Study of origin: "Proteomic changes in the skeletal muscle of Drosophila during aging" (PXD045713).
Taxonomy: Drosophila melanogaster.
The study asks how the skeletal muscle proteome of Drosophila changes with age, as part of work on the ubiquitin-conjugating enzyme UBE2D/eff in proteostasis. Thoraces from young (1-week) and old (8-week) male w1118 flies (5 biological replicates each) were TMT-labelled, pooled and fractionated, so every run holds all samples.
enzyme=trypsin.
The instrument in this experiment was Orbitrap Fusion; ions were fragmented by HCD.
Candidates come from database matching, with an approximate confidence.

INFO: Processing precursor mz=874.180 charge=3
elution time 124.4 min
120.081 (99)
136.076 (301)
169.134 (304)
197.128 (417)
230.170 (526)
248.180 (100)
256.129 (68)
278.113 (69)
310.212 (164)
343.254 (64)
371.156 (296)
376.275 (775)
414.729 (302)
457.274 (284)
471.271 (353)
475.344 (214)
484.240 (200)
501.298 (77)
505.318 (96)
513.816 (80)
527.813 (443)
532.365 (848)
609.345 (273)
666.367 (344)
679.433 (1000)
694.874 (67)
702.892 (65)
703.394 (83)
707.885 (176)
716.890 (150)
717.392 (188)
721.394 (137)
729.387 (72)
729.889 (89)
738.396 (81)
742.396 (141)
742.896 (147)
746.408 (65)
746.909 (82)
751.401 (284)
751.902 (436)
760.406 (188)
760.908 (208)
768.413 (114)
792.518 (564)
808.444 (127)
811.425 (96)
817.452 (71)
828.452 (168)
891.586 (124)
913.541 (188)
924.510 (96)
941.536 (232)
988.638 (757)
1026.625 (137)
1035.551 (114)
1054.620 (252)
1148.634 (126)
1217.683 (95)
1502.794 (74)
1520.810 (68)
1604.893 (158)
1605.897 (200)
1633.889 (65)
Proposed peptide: [TMT6plex]-RDNVNIIYNTSLPVIFGVK[TMT6plex] (99%)
PTMs: a TMT 6/10/11-plex tag on the N-terminus and a TMT 6/10/11-plex tag on K19; Calculated mass: 2619.5154 Da; Matched intensity: 76%; Bonds covered: 15 of 18; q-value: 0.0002; Species: Drosophila melanogaster; Stretches of unproven order: R1-D2, N3-N5
Marked peaks: 120.081 Imm-F, 136.076 Imm-Y, 169.134 int. PV-CO, 197.128 int. PV, 230.170 cleaved tag, 278.113 int. YN, 310.212 int. LPV, 376.275 y1, 414.729 b5(2+), 471.271 b6(2+), 475.344 y2, 501.298 b2, 527.813 b7(2+), 532.365 y3, 609.345 b8(2+), 666.367 b9(2+), 679.433 y4, 707.885 b10-H2O(2+), 716.890 b10(2+), 717.392 b10(2+)+i, 751.401 b11-H2O(2+), 751.902 b11-H2O(2+)+i, 760.406 b11(2+), 760.908 b11(2+)+i, 792.518 y5, 811.425 b5-NH3, 828.452 b5, 891.586 y6, 913.541 a6, 924.510 b6-NH3, 941.536 b6, 988.638 y7, 1026.625 a7, 1054.620 b7, 1217.683 b8